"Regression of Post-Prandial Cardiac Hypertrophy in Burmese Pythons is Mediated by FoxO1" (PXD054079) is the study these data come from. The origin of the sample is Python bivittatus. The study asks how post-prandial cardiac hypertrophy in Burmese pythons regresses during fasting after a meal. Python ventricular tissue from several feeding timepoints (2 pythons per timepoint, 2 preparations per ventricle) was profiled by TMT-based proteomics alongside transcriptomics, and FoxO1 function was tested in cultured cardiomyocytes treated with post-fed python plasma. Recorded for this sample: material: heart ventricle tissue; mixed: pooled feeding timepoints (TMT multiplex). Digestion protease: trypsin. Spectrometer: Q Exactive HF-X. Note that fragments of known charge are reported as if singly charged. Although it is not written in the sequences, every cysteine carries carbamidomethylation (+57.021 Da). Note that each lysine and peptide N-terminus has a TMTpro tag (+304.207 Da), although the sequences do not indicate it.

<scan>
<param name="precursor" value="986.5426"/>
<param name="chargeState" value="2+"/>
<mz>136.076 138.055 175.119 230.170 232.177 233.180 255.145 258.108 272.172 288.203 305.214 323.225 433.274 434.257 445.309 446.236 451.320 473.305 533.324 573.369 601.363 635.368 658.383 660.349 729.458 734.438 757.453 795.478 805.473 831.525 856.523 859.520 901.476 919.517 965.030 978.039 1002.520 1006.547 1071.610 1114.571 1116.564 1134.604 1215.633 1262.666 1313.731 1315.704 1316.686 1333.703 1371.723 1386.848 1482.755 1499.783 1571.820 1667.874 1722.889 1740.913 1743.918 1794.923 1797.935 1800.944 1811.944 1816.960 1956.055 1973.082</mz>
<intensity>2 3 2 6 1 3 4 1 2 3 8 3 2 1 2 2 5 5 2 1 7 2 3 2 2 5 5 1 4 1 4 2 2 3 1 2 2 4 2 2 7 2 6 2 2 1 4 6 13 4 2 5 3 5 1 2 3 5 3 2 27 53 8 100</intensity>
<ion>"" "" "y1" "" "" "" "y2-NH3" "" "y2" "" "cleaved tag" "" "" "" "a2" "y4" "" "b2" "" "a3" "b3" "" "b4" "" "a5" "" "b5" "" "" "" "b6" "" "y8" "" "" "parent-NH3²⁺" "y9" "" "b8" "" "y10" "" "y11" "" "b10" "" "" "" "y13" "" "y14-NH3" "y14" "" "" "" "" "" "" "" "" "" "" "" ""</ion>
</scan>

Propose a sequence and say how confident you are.
PAQGVVNTLENVSSPR, 99%